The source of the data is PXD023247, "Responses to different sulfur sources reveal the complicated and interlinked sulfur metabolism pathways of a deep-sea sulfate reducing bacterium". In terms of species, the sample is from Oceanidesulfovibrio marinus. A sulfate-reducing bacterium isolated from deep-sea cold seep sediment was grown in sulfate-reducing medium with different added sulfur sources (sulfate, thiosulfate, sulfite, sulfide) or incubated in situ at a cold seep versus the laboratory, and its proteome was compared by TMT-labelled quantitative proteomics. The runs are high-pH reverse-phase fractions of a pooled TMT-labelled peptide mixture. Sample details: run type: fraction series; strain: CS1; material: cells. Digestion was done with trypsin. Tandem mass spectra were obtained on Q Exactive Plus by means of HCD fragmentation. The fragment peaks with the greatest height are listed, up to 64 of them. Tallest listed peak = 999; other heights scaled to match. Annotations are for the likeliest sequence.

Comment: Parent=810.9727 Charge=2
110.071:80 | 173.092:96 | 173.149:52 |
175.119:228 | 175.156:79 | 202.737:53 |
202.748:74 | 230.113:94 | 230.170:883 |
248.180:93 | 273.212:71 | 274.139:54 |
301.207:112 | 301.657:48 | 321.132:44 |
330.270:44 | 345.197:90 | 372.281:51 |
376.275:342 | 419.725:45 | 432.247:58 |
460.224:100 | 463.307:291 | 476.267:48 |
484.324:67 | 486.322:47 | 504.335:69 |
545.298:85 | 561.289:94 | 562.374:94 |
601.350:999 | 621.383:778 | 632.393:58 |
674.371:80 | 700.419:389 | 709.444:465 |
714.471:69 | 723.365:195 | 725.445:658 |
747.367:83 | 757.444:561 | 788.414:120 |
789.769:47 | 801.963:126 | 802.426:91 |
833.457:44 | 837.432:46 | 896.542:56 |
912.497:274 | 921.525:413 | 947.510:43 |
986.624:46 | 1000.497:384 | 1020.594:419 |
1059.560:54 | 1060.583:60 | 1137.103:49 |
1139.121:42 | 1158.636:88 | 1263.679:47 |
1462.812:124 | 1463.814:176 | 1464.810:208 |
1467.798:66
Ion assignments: [(376.275, "y1 +K[TMT6plex]"), (463.307, "y2 +S"), (562.374, "y3 +V"), (709.444, "y4 +F"), (921.525, "y6 +PD"), (1020.594, "y7 +V"), (1263.679, "y10 +GAD"), (486.322, "b3 +K[TMT6plex]GA"), (601.350, "b4 +D"), (700.419, "b5 +V"), (912.497, "b7 +PD"), (1059.560, "b8 +F"), (1158.636, "b9 +V"), (330.270, "a1"), (801.963, "parent-H2O++"), (230.170, "tag ion")]
Call: K[TMT6plex]GADVPDFVSK[TMT6plex] - medium, 75%; else [TMT6plex]-KGADVPDFVSK[TMT6plex] - very low, 20%
Source protein: Pyruvate:ferredoxin oxidoreductase (nifJ, A0ABX6NC80)